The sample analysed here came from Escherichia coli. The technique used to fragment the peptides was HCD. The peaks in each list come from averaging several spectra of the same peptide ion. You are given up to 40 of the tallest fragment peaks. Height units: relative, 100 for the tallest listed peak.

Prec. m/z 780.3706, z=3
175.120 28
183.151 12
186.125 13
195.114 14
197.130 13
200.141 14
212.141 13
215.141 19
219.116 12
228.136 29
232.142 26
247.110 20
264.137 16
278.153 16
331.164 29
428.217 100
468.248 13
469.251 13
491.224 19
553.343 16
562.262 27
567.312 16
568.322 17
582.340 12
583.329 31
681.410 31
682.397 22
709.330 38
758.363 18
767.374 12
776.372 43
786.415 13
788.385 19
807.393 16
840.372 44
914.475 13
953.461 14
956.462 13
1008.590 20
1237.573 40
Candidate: SDKDLTQPPAGEFIMFASGDGR
Conf.: 90%
Monoisotopic mass: 2338.0900 Da
Bond coverage: 9 of 21
What each peak is: 175.12 (y1), 232.14 (y2), 491.22 (y5), 562.26 (y6), 709.33 (y7), 840.37 (y8), 953.46 (y9), 776.37 (y15^2+), 331.16 (b3), 788.39 (b7), 767.37 (y15-18^2+), 807.39 (b15-17^2+)